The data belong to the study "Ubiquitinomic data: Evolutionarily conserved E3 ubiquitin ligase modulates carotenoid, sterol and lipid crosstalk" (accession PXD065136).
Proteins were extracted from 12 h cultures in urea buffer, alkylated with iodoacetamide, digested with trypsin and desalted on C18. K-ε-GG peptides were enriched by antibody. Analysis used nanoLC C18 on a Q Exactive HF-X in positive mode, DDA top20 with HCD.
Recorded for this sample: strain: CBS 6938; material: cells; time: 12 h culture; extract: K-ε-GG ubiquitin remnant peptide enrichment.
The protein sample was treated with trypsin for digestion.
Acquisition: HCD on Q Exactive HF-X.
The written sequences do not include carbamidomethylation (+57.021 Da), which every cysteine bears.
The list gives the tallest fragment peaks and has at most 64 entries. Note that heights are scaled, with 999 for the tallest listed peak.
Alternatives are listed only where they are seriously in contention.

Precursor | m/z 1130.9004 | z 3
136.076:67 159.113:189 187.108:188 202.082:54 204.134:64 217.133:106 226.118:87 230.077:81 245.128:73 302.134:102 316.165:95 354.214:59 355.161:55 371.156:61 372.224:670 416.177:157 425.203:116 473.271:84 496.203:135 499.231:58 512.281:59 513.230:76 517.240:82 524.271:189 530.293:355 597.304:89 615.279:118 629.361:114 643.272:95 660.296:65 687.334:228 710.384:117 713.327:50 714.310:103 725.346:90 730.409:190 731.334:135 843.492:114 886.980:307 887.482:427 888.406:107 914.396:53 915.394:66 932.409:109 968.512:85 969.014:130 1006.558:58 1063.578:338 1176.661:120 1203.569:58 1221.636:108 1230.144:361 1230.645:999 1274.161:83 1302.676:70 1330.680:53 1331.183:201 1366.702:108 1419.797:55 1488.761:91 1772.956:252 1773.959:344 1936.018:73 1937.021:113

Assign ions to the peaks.
204.13  y(2)
372.22  y(4)
473.27  y(5)
530.29  y(6)
629.36  y(7)
730.41  y(8)
843.49  y(9)
1006.56  y(10)
1063.58  y(11)
1176.66  y(12)
1772.96  y(16)
886.98  y(16)(2+)
1936.02  y(17)
968.51  y(17)(2+)
1230.14  y(22)(2+)
1330.68  y(25)(2+)
187.11  b(2)
302.13  b(3)
416.18  b(4)
513.23  b(5)
660.30  b(6)
731.33  b(7)
932.41  b(10)
354.21  y(4)-H2O
512.28  y(6)-H2O
1221.64  y(22)-NH3(2+)
496.20  b(5)-NH3
643.27  b(6)-NH3
713.33  b(7)-H2O
714.31  b(7)-NH3
914.40  b(10)-H2O
159.11  a(2)
202.08  internal GGS
217.13  internal PF-CO
226.12  internal PQ
230.08  internal DN
245.13  internal PF
316.17  internal PFA
355.16  internal PQE
425.20  internal PPTE
517.24  internal PFAGGS
524.27  internal PPTEV
687.33  internal PPTEVY
710.38  internal PQEK[GG]I
136.08  immonium Y
887.48  y(16)(2+) 13C
969.01  y(17)(2+) 13C
1230.65  y(22)(2+) 13C
1773.96  y(16) 13C
1937.02  y(17) 13C

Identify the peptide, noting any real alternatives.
{"SVDNPFAGGSPPTEVYPQEK[GG]IGYLTVGTPAGK": "99%"}

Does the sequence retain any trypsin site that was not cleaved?
No.

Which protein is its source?
Transmembrane protein (A0A0F7SPY6), residues 214 to 245.

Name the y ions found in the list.
y2, y4, y5, y6, y7, y8, y9, y10, y11, y12, y16, y17, y22 and y25.

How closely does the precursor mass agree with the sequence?
Theoretical m/z 1130.8999; mass error +0.4 ppm.